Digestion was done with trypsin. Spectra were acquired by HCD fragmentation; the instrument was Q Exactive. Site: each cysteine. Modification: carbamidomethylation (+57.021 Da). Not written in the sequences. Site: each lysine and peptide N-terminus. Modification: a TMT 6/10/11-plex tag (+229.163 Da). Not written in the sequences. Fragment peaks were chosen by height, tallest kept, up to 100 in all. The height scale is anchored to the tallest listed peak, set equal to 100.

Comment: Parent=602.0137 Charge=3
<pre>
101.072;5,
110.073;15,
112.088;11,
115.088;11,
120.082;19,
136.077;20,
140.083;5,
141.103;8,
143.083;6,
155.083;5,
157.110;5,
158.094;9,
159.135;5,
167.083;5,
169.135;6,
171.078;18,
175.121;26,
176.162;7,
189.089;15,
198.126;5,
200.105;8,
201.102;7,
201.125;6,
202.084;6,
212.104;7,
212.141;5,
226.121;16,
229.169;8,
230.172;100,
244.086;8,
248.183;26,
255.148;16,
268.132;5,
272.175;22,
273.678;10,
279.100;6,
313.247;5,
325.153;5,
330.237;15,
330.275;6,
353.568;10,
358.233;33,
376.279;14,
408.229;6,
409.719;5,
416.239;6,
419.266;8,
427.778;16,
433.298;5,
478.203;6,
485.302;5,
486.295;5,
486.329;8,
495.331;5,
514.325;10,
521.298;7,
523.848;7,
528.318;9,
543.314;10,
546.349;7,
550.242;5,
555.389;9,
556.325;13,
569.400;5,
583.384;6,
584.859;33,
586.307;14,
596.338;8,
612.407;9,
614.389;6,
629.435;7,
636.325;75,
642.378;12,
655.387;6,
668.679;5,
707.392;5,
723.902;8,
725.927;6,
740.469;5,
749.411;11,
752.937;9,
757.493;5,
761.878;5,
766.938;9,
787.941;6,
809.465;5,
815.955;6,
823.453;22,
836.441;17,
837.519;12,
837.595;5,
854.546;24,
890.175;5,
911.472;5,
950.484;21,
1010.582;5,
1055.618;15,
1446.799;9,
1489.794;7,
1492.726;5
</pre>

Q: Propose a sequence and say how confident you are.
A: QYDISNPQKPR
Confidence: very high

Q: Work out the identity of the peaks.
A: imm Q 101.072; imm R-NH3 112.088; imm Y 136.077; y1-H2O 157.110; y1-NH3 158.094; y1 175.121; internal PQ-CO 198.126; internal IS 201.125; internal SN 202.084; internal NP 212.104; internal PQ 226.121; cleaved tag 230.172; y2-NH3 255.148; y2 272.175; internal YD 279.100; a1 330.237; b1 358.233; y5-NH3++ 419.266; y5++ 427.778; internal QK 486.329; b2 521.298; y7++ 528.318; internal PQK 583.384; y8++ 584.859; precursor-NH3+++ 596.338; y3-NH3 612.407; y3 629.435; b3 636.325; y9++ 642.378; y10++ 723.902; y4-NH3 740.469; b4 749.411; y4 757.493; b9++ 766.938; b5 836.441; y5-NH3 837.519; y5 854.546; b6 950.484; y7 1055.618; y10 1446.799

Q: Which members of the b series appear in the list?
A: b1, b2, b3, b4, b5, b6 and b9.

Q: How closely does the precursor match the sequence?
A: m/z calculated: 602.0088. Resulting error: +8.2 ppm.

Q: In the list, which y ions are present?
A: y1, y2, y3, y4, y5, y7, y8, y9 and y10.